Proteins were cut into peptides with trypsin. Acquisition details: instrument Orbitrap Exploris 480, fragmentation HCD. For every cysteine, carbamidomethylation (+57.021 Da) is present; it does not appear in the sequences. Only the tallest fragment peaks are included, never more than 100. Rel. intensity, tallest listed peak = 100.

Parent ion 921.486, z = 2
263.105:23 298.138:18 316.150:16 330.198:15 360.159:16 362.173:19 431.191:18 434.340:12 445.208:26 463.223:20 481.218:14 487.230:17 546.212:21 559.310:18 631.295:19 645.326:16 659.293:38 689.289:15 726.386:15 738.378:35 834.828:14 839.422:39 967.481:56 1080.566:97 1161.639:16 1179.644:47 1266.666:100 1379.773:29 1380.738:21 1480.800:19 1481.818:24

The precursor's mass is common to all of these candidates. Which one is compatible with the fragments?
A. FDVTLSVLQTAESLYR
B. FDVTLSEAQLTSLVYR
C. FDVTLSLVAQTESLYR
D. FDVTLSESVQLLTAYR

A - FDVTLSVLQTAESLYR.

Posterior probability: 0.99
Peaks accounted for:
| m/z | ion |
|---|---|
| 263.105 | b2 |
| 298.138 | int DVT-H2O |
| 316.150 | int DVT |
| 362.173 | b3 |
| 445.208 | b4-H2O |
| 463.223 | b4 |
| 645.326 | b6-H2O |
| 738.378 | y6 |
| 839.422 | y7 |
| 967.481 | y8 |
| 1080.566 | y9 |
| 1161.639 | y10-H2O |
| 1179.644 | y10 |
| 1266.666 | y11 |
| 1379.773 | y12 |
| 1480.800 | y13 |